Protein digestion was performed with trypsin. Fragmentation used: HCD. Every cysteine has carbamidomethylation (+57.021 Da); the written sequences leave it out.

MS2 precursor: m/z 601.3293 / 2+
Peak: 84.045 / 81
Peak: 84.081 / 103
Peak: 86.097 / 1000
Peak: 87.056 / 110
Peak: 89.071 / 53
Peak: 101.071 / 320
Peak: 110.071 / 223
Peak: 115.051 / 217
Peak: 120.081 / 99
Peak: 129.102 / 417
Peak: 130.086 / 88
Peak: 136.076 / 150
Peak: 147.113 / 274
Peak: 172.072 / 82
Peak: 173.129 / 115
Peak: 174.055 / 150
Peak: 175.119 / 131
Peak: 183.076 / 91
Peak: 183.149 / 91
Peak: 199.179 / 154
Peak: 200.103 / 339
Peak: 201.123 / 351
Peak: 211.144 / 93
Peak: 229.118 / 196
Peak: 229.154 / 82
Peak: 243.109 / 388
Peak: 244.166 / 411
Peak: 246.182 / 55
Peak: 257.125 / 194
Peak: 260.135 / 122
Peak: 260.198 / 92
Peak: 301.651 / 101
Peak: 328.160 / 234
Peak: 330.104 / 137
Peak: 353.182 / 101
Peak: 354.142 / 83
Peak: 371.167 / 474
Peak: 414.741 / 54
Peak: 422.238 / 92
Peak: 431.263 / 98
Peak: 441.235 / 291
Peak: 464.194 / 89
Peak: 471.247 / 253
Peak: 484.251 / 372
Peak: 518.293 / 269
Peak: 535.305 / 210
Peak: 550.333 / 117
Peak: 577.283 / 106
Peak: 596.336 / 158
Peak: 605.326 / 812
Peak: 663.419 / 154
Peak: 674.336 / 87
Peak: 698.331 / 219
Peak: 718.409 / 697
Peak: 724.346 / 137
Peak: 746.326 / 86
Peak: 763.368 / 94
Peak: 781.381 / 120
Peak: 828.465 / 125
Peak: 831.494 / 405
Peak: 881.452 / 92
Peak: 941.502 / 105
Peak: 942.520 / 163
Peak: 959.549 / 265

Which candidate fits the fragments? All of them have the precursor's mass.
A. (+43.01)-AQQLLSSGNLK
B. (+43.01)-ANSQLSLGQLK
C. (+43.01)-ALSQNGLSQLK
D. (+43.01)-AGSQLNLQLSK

(+43.01)-AQQLLSSGNLK, listed as A.

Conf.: firm, 99%
What each peak is:
147.113 → y1
260.198 → y2
431.263 → y4
518.293 → y5
605.326 → y6
718.409 → y7
831.494 → y8
959.549 → y9
115.051 → b1
243.109 → b2
371.167 → b3
484.251 → b4
129.102 → y1-H2O
130.086 → y1-NH3
942.520 → y9-NH3
535.305 → y10-H2O++
354.142 → b3-NH3
87.056 → a1
172.072 → int GN
173.129 → int LS-CO
201.123 → int LS
257.125 → int QQ
84.045 → imm(Q-NH3)
84.081 → imm(K-NH3)
86.097 → imm(L/I)
101.071 → imm(Q)